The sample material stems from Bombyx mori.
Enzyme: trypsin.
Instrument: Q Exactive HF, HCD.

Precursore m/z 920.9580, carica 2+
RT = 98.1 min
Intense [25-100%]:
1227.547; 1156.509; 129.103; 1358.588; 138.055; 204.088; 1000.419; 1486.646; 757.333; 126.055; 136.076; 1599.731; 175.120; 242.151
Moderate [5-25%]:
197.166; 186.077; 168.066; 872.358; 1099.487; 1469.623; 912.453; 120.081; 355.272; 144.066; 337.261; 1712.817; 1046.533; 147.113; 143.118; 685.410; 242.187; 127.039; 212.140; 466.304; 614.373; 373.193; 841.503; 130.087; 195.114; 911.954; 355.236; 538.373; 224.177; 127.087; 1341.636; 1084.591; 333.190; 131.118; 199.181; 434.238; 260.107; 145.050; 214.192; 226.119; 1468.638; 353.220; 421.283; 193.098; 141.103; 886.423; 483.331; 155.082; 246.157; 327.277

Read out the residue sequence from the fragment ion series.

The 2+ precursor at m/z 920.9580 corresponds to a neutral mass of 1839.901 Da.

Reading from the C-terminal end, the y series starts at water plus a proton (19.018):
y1 175.120: +156.102 = R
y2 246.157: +71.037 = A
y3 333.190: +87.033 = S
y4 434.238: +101.048 = T
y6 757.333: +323.095 = a gap that could be C(+57.02) + Y
y7 872.358: +115.025 = D
y8 1000.419: +128.061 = Q
y9 1099.487: +99.068 = V
y10 1156.509: +57.022 = G
y11 1227.547: +71.038 = A
y12 1358.588: +131.041 = M
y13 1486.646: +128.058 = Q
y14 1599.731: +113.085 = L/I
y15 1712.817: +113.086 = L/I
Gap between the last y ion and the whole peptide (MH+): 128.09 = K

b ions, from the N-terminus, starting at a proton (1.007):
b2 242.187: +241.180 = a gap that could be K + L/I
b3 355.272: +113.085 = L/I
b4 483.331: +128.059 = Q
b5 614.373: +131.042 = M
b6 685.410: +71.037 = A
b 841.503: +156.093 = a gap that could be R, or G + V
b 1084.591: +243.088 = a gap that could be D + Q, or E + N, or G + W

These steps get as far as KLLQMAGVQD[323.095 Da]TSAR, leaving the gaps open. Read L as L or I.

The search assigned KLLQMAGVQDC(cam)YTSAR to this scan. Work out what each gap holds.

C(cam)Y accounts for the 323.095 gap (calc. 323.094).
Its calculated mass is 1839.897 Da, and the precursor gives 1839.901.

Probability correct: 0.99
Peak annotations: Y immonium = 136.076 | y1 = 175.120 | a2 = 214.192 | b2-18 = 224.177 | internal LQ = 242.151 | b2 = 242.187 | y2 = 246.157 | internal QM = 260.107 | a3 = 327.277 | y3 = 333.190 | b3-18 = 337.261 | internal LLQ = 355.236 | b3 = 355.272 | internal LQM = 373.193 | y4 = 434.238 | b4-17 = 466.304 | b4 = 483.331 | b5 = 614.373 | b6 = 685.410 | y6 = 757.333 | b8 = 841.503 | y7 = 872.358 | prec-18^2+ = 911.954 | prec-17^2+ = 912.453 | y8 = 1000.419 | b10 = 1084.591 | y9 = 1099.487 | y10 = 1156.509 | y11 = 1227.547 | y12 = 1358.588 | y13-18 = 1468.638 | y13-17 = 1469.623 | y13 = 1486.646 | y14 = 1599.731 | y15 = 1712.817